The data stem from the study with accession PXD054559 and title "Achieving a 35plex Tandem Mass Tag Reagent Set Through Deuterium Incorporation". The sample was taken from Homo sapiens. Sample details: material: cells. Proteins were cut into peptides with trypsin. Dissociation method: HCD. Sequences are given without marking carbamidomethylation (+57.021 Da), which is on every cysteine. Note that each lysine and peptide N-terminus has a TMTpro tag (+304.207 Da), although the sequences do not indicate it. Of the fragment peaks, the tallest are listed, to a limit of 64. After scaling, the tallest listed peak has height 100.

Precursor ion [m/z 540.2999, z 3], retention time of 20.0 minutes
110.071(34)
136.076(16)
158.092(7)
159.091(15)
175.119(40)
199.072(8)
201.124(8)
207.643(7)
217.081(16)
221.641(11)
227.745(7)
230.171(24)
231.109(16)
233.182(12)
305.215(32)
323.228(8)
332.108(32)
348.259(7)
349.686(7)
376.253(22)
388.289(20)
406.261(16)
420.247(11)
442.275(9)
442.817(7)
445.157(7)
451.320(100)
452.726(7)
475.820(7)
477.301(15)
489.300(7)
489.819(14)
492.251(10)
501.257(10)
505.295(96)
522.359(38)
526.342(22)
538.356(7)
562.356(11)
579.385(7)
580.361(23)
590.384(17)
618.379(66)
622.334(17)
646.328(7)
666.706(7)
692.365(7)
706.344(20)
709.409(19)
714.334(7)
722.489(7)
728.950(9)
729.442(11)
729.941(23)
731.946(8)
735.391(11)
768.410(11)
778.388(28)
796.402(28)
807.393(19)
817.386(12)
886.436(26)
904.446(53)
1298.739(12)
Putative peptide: AELPPTGTSNATR
Conf.: 0.90
Mods: only the fixed ones
Mass error: +8.1 ppm
Bonds covered: 7 of 12
Residues whose order the peaks leave open: G7-T12
Peak labels:
- 158.092: y1-NH3
- 175.119: y1
- 305.215: tag ion
- 348.259: a1
- 376.253: b1
- 452.726: y9^2
- 477.301: a2
- 492.251: y10-H2O^2
- 501.257: y10^2
- 505.295: b2
- 590.384: a3
- 618.379: b3
- 706.344: y7
- 807.393: y8
- 886.436: y9-H2O
- 904.446: y9